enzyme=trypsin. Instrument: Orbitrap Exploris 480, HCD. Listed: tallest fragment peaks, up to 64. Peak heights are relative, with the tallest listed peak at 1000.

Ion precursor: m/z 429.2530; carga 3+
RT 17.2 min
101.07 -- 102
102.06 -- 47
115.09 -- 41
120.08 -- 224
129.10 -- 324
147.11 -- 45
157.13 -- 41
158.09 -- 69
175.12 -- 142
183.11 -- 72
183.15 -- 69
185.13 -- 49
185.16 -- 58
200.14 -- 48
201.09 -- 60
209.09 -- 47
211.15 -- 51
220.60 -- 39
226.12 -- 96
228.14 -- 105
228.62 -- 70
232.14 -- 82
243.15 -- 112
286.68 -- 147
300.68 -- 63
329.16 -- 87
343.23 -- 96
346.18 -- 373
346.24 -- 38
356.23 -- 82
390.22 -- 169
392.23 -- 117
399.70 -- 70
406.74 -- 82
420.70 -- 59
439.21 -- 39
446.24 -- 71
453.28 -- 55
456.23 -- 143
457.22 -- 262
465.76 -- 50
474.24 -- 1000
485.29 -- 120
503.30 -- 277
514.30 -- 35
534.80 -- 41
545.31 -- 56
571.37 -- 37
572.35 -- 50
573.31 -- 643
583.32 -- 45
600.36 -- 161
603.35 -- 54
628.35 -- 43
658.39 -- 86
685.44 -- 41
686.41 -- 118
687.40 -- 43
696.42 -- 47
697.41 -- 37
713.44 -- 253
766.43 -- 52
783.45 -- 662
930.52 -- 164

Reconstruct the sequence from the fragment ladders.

Precursor m/z 429.2530 at 3+ works out to 1284.737 Da neutral mass.

y ladder from the C-terminus, baseline water + proton = 19.018:
y1 175.12: +156.10 = R
y2 232.14: +57.02 = G
y3 346.18: +114.04 = N
y4 474.24: +128.06 = Q
y5 573.31: +99.07 = V
y7 783.45: +210.14 = a gap that fits L/I + P (order open)
y8 930.52: +147.07 = F
What remains between the final y ion and the whole peptide (MH+)? 355.22 = a gap (residues unknown)

With a proton (1.007) as the starting point, the b ladder from the N-terminus reads:
b2 228.14: +227.13 = a gap that fits A + R, or L/I + N, or Q + V (order open)
b3 356.23: +128.09 = K
b4 503.30: +147.07 = F
b5 600.36: +97.06 = P
b6 713.44: +113.08 = L/I

That gives {227.13}KFPLVQNGR; these steps do not settle the rest. Leu and Ile weigh the same, so both are written L.

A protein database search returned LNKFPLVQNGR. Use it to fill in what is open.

The gap of 227.13 is LN, calculated 227.127.
The peptide's calculated mass is 1284.730 Da.

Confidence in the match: 0.99
Fragment annotation: 175.12 = y1+, 232.14 = y2+, 346.18 = y3+, 474.24 = y4+, 573.31 = y5+, 783.45 = y7+, 392.23 = y7++, 930.52 = y8+, 465.76 = y8++, 228.14 = b2+, 356.23 = b3+, 503.30 = b4+, 600.36 = b5+, 300.68 = b5++, 713.44 = b6+, 158.09 = y1-NH3+, 329.16 = y3-NH3+, 456.23 = y4-H2O+, 457.22 = y4-NH3+, 766.43 = y7-NH3+, 485.29 = b4-H2O+, 243.15 = b4-H2O++, 583.32 = b5-NH3+, 696.42 = b6-NH3+, 200.14 = a2+, 685.44 = a6+, 183.15 = internal PL-CO, 211.15 = internal PL, 390.22 = internal NKF, 101.07 = imm(Q), 120.08 = imm(F)